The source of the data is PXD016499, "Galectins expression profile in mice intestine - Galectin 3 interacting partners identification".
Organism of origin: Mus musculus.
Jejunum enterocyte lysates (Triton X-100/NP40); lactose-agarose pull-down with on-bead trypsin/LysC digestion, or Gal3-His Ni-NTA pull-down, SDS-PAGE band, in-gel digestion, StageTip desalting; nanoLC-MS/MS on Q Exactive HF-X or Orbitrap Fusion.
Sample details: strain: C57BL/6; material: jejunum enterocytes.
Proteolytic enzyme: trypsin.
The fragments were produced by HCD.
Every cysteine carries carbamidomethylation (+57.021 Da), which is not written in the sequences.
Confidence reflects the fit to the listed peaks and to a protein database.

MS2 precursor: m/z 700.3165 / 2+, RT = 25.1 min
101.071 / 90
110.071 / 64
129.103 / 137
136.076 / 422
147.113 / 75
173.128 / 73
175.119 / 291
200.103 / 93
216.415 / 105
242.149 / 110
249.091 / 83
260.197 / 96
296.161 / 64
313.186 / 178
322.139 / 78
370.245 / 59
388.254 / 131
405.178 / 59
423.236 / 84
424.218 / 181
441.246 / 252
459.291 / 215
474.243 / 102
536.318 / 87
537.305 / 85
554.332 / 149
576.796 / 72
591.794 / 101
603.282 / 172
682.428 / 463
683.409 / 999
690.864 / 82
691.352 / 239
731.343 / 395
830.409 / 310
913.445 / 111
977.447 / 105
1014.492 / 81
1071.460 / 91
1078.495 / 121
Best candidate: TGYTM(ox)VQENGQR [0.99]
Elemental formula: C56H90N18O22S
Intensity explained: 35%
Cleavages seen: 7 of 11
Protein match: RNA-binding protein 47 (Rbm47, Q91WT8)
Species: Mus musculus
Precursor neutral mass: 1398.618 Da
Residues the ladder does not order: T1-Y3, N9-Q11
Annotated peaks: Q immonium (101.071); Y immonium (136.076); y1 (175.119); b3 (322.139); b4-H2O (405.178); y4 (474.243); y5 (603.282); y6 (731.343); y7 (830.409); y8-CH4SO (913.445); y8 (977.447); y9-CH4SO (1014.492); y9 (1078.495)